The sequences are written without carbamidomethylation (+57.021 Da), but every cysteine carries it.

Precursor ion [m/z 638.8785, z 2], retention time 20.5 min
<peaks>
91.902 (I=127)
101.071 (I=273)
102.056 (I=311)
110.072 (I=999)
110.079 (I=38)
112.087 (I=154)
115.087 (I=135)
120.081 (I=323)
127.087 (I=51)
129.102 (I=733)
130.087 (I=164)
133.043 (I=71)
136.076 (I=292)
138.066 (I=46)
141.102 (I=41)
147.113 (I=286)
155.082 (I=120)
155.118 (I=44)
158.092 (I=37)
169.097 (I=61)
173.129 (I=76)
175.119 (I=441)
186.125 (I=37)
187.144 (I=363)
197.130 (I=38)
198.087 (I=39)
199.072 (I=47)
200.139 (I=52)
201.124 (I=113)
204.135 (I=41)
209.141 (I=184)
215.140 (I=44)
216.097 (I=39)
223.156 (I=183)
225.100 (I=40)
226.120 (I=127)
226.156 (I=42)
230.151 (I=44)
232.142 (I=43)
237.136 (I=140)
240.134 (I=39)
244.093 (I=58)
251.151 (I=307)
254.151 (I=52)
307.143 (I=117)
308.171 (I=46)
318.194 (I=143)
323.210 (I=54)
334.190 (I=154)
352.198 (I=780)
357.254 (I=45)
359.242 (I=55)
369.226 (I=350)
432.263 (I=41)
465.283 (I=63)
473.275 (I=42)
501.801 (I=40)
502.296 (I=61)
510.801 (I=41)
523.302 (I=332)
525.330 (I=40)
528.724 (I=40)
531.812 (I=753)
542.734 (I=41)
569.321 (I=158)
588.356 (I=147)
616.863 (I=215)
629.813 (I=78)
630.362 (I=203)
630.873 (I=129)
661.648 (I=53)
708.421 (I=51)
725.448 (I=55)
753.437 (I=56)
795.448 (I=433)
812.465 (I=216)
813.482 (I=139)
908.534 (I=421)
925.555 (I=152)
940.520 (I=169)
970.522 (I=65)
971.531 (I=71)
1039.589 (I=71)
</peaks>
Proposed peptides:
1. TIHLSSIRPPR - 99%
Modified residues: none
Monoisotopic mass: 1275.7412 Da
Share of listed intensity explained: 53%
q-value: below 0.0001
From protein: Staphylococcal nuclease domain-containing protein 1 (SND1, Q7KZF4)
Observed mass: 1275.742 Da
Stretches of unproven order: S6-I7
Assigned peaks:
110.072,imm H
352.198,b3
531.812,y9(2+)
175.119,y1
795.448,y7-NH3
908.534,b8
187.144,a2
369.226,y3
523.302,y9-NH3(2+)
251.151,internal-IH
812.465,y7
630.362,p-NH3(2+)
223.156,internal-IH-CO
112.087,imm R-NH3
334.190,b3-H2O
925.555,y8
588.356,y10(2+)
201.124,internal-LS
173.129,internal-LS-CO
465.283,b4
725.448,y6
708.421,y6-NH3
215.140,b2
525.330,y4
197.130,b2-H2O
158.092,y1-NH3

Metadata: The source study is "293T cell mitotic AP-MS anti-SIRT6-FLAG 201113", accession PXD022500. The sample was sourced from Homo sapiens. Experimental condition: strain: HEK293T; material: cells; treatment: paclitaxel (mitotic arrest); time: mitosis; medium: DMEM with 10% fetal bovine serum; extract: anti-FLAG immunoprecipitation, in-gel digest. The digesting enzyme was trypsin. Instrument: Q Exactive HF; fragmentation: HCD.